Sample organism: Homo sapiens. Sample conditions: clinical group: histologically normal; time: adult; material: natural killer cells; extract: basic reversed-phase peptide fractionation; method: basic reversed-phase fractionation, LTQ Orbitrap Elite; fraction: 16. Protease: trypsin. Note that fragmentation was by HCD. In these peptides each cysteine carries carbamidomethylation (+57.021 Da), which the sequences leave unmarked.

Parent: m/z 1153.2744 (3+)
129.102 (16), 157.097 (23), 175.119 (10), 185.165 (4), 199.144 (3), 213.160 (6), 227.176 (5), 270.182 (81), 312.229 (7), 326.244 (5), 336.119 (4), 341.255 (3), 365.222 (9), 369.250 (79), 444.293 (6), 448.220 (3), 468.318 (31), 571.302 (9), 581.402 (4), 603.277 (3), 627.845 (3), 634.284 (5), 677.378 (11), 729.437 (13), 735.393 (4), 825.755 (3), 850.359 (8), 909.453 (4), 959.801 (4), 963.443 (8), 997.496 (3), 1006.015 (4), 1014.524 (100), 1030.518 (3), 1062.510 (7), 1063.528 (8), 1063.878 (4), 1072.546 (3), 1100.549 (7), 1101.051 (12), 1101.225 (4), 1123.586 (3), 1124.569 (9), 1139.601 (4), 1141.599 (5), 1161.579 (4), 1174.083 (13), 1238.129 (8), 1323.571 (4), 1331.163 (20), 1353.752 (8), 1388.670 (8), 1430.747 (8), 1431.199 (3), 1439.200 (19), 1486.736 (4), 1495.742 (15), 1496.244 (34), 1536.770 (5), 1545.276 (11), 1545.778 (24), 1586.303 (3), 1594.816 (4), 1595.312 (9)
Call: (carb)-ILVVITDGEKFGDPLGYEDVIPEADREGVIR
Assignment confidence: 99%
Modifications: carbamylation on the N-terminus
Chemical formula: C154H245N39O51
Explained intensity: 89%
Protein's organism: Homo sapiens
Order not shown by the fragments: G8-E9, G12-D13, P14-L15, G16-D19, P22-D25, R26-E27, G28-I30
Peak identities:
- 129.102: a1
- 157.097: b1
- 175.119: y1
- 185.165: int(LV-28)
- 199.144: int(VV)
- 213.160: int(LV)
- 270.182: b2
- 312.229: int(LVV)
- 341.255: a3
- 365.222: y6^2
- 369.250: b3
- 444.293: y4
- 448.220: int(KFGD)
- 468.318: b4
- 571.302: y10^2
- 581.402: b5
- 627.845: y11^2
- 677.378: y12^2
- 729.437: y6
- 909.453: y16^2
- 1006.015: y18-17^2
- 1014.524: y18^2
- 1030.518: y28^3
- 1063.528: y19-17^2
- 1100.549: y20^2
- 1101.051: y20^2 M+1
- 1123.586: y10-18
- 1124.569: y10-17
- 1141.599: y10
- 1174.083: y21^2
- 1238.129: y22^2
- 1331.163: y24^2
- 1353.752: y12
- 1388.670: y25^2
- 1430.747: b13
- 1439.200: y26^2
- 1486.736: y27-18^2
- 1495.742: y27^2
- 1496.244: y27^2 M+1
- 1536.770: y28-17^2
- 1545.276: y28^2
- 1545.778: y28^2 M+1
- 1586.303: y29-17^2
- 1594.816: y29^2
- 1595.312: y29^2 M+1